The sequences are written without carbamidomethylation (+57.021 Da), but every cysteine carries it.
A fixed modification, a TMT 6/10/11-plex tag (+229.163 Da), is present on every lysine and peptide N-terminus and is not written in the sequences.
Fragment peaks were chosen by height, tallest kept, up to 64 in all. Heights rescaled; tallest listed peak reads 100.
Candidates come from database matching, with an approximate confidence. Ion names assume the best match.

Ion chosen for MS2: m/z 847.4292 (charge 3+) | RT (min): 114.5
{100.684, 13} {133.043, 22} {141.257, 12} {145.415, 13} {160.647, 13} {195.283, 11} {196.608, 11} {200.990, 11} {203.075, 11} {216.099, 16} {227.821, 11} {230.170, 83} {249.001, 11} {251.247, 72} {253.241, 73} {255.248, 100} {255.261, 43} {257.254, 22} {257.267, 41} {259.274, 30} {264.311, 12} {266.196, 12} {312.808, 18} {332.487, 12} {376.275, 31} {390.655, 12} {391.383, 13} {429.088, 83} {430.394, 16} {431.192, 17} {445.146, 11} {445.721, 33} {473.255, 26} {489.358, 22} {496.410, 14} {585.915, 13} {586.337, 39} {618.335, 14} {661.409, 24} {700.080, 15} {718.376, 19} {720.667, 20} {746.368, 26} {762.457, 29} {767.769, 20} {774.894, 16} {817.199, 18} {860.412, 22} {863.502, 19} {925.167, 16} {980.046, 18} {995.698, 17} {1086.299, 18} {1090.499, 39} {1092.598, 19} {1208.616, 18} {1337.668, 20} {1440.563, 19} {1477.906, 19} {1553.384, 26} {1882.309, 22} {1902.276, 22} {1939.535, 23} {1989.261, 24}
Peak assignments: y1 +K = 376.275, y2 +I = 489.358, y4 +GD = 661.409, y5 +T = 762.457, y6 +T = 863.502, b2 +NE = 473.255, b3 +L = 586.337, b4 +C = 746.368, b5 +N = 860.412, b7 +TE = 1090.499, a4 = 718.376, imm(C(cam)) = 133.043, intact tag = 230.170
Proposed sequence: NELCNTEISQCVTTGDIK
Confidence: almost certain
Alternatives: none close
Modified residues: only the fixed ones
Calculated monoisotopic mass: 2539.2664 Da
Mass error: -0.2 ppm
Backbone bonds with an ion: 10 of 17
Observed mass: 2539.266 Da
Order not shown by the fragments: N1-E2, T6-E7, I8-V12, G15-D16

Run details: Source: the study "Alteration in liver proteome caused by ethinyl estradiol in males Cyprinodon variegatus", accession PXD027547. Organism of origin: Cyprinodon variegatus. Sample details: run type: fraction series; material: liver; sex: male; TMT mix: 5 ethinyl estradiol 100 ng/L pools and 5 solvent control (DMSO) pools; time: 7 days exposure. The peptides come from proteins digested with trypsin. MS/MS acquired on LTQ Orbitrap Elite.